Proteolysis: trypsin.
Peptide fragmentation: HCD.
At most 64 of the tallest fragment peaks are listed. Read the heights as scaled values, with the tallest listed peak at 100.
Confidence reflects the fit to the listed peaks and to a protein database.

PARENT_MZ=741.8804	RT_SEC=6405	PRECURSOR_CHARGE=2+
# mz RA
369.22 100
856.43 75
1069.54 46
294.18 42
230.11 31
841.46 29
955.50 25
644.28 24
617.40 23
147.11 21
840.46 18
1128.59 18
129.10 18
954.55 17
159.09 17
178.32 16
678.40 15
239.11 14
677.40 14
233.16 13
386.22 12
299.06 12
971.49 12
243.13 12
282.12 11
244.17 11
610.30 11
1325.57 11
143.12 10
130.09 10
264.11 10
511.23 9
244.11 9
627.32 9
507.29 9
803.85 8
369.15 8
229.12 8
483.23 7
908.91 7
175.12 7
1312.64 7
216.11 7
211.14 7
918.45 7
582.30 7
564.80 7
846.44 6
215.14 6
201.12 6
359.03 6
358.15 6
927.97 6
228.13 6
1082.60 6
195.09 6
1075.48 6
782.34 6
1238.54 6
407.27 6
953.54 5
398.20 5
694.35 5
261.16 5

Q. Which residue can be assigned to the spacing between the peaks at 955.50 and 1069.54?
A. The match is asparagine (N): gap 114.04, residue mass 114.04.

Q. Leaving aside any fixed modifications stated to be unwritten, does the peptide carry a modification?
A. Yes: carbamidomethylation on C9.

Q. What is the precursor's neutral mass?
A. Computed: 1481.746 Da. Method: (m/z − 1.00728) × 2.

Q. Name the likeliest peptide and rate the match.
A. GLGWNVLVC(cam)DPPR (confidence 0.99)

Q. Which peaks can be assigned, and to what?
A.
143.12	a2
159.09	imm(W)
175.12	y1
228.13	b3
358.15	internal GWN
369.22	y3
511.23	b5-NH3
610.30	b6-NH3
627.32	b6
644.28	y5
856.43	y7
955.50	y8
1069.54	y9
1312.64	y11
Likely co-fragmented peptide: LDGNQLYGINVFK/2 at m/z 740.90, with y1 147.11, b2 229.12, y2 294.18, y4 507.29, y6 677.40, y7 840.46, y8 953.54